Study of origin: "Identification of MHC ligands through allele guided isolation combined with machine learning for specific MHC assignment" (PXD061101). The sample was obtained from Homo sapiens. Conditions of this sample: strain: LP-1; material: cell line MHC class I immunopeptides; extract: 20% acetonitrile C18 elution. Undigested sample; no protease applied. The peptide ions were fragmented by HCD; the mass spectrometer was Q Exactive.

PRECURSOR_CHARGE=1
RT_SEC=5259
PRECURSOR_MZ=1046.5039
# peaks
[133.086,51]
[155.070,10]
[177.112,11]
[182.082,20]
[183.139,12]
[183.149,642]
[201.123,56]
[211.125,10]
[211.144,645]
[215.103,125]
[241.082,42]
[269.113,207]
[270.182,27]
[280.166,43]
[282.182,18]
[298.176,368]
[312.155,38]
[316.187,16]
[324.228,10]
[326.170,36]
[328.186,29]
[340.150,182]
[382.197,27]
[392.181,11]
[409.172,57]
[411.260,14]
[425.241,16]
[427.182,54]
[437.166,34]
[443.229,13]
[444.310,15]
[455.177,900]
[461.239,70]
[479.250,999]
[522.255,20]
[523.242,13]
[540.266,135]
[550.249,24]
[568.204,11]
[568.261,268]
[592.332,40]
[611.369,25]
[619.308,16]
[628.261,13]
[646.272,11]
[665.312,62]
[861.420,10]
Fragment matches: 479.250 y4, 455.177 b4, 211.144 LP internal, 183.149 LP-CO internal, 298.176 PIS internal, 568.261 b5, 269.113 y2, 340.150 b3, 540.266 a5, 215.103 VD internal, 461.239 y4-H2O, 665.312 b6, 201.123 IS internal, 427.182 a4, 280.166 PIS-H2O internal, 241.082 b2, 592.332 y5, 312.155 a3, 326.170 DLP internal, 437.166 b4-H2O, 328.186 VDL internal, 382.197 y3, 550.249 b5-H2O, 182.082 y1, 425.241 VDLP internal, 411.260 LPIS internal, 324.228 LPI internal
Proposed sequence: [Gln->pyro-Glu]-QEVDLPISY
Confidence in the match: 99%
Not ruled out: nothing close
Modified residues: cyclisation to pyroglutamate on the N-terminus
Molecular formula: C48H71N9O17
Mass error: -0.2 ppm
Backbone bonds with an ion: 7 of 8
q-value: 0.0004
Precursor neutral mass: 1045.497 Da
Order not shown by the fragments: Q1-E2